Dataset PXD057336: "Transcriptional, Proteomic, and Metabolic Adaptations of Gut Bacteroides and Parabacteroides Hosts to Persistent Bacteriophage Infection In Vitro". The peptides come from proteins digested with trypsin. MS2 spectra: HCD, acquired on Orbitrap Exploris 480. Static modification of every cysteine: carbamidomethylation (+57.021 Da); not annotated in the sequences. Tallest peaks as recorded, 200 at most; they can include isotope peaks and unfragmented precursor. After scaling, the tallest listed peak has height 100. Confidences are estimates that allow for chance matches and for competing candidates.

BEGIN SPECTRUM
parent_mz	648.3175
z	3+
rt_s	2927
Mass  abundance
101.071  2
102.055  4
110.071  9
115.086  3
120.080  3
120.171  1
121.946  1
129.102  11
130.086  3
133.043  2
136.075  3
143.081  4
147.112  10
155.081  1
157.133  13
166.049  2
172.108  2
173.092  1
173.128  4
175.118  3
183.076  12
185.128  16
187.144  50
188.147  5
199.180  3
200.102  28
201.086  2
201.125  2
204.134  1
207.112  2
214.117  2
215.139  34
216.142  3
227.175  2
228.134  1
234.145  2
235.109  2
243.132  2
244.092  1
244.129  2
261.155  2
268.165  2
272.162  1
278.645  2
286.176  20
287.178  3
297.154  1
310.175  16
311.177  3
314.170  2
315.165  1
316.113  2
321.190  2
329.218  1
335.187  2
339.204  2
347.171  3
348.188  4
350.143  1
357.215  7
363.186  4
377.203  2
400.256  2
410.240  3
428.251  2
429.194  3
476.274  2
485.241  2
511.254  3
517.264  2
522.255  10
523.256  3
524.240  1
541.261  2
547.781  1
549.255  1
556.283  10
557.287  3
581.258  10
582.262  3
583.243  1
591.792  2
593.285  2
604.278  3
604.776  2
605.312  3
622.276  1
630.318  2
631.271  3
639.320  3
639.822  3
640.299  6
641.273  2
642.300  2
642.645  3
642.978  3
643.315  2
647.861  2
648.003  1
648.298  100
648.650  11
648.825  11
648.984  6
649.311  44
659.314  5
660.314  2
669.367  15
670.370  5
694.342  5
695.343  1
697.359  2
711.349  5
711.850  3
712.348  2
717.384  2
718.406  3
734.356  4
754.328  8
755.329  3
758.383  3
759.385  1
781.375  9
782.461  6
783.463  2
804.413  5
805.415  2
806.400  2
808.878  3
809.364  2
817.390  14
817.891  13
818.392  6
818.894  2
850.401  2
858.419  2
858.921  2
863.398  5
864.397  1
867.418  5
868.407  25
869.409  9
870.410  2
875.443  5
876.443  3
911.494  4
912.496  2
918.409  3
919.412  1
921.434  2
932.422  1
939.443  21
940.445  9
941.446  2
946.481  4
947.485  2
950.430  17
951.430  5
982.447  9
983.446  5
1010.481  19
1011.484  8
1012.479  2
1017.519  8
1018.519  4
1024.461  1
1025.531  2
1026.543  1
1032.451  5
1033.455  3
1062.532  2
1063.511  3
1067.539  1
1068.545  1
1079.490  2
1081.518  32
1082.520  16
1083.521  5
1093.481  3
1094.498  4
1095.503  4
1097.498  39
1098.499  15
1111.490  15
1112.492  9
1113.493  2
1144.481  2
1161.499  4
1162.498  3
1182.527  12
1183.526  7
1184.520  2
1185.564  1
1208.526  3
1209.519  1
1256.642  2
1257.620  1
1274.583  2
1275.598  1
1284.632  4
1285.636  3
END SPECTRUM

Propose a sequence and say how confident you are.
ERAQAIIENCVHPDYK, almost certain, 98%

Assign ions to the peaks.
101.071 [Imm-Q] | 102.055 [a1] | 110.071 [Imm-H] | 129.102 [y1-H2O] | 130.086 [y1-NH3] | 133.043 [Imm-C(cam)] | 136.075 [Imm-Y] | 147.112 [y1] | 278.645 [b5++] | 310.175 [y2] | 311.177 [y2 13C] | 335.187 [b6++] | 350.143 [HPD internal] | 485.241 [b4] | 522.255 [y4] | 523.256 [y4 13C] | 556.283 [b5] | 557.287 [b5 13C] | 581.258 [y9++] | 593.285 [b10++] | 642.645 [p-NH3+++] | 642.978 [p-NH3+++ 13C] | 643.315 [p-NH3+++ 13C2] | 659.314 [y5] | 660.314 [y5 13C] | 669.367 [b6] | 670.370 [b6 13C] | 694.342 [y11++] | 711.349 [b12++] | 711.850 [b12++ 13C] | 712.348 [b12++ 13C2] | 758.383 [y6] | 759.385 [y6 13C] | 808.878 [b14-NH3++] | 817.390 [b14++] | 817.891 [b14++ 13C] | 818.392 [b14++ 13C2] | 818.894 [b14++ 13C3] | 911.494 [b8] | 912.496 [b8 13C] | 918.409 [y7] | 919.412 [y7 13C] | 1025.531 [b9] | 1026.543 [b9 13C] | 1032.451 [y8] | 1033.455 [y8 13C] | 1144.481 [y9-NH3] | 1161.499 [y9] | 1162.498 [y9 13C] | 1185.564 [b10] | 1256.642 [a11] | 1274.583 [y10] | 1284.632 [b11] | 1285.636 [b11 13C]
Probably mixed in: TLAAASSLGM(ox)TEK (2+), giving 215.139 [b2] | 286.176 [b3] | 357.215 [b4] | 377.203 [y3] | 428.251 [b5] | 524.240 [y4] | 781.375 [y7] | 868.407 [y8] | 939.443 [y9] | 1010.481 [y10] | 1081.518 [y11]